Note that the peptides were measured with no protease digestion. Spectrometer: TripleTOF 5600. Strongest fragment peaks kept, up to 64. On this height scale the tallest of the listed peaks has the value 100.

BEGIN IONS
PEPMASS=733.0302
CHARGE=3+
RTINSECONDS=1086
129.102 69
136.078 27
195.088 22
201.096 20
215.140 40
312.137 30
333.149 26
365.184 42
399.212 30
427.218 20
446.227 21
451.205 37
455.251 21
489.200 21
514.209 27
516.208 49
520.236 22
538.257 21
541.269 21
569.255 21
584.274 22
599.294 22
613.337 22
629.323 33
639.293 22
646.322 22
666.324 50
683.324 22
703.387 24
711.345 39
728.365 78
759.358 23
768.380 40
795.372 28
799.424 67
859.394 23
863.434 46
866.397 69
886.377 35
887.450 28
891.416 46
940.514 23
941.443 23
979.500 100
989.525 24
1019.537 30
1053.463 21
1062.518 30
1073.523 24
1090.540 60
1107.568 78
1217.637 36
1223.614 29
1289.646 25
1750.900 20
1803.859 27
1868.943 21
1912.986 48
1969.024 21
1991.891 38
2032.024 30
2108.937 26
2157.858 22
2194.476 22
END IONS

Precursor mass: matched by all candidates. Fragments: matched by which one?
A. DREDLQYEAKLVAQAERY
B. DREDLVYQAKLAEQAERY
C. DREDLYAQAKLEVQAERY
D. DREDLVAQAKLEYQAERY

B, DREDLVYQAKLAEQAERY. Matched b and y ions per candidate: 4 for A, 12 for B, 6 for C and 6 for D.

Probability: 90%
Peaks accounted for:
979.500	y8
728.365	b6
1107.568	y9
866.397	y7
1090.540	b9
666.324	y5
516.208	b4
891.416	b7
863.434	a7
711.345	b6-NH3
1062.518	a9
795.372	y6
136.078	imm Y
1289.646	y11-NH3
1073.523	b9-NH3
520.236	y4-H2O
446.227	b7++
538.257	y4
201.096	b3++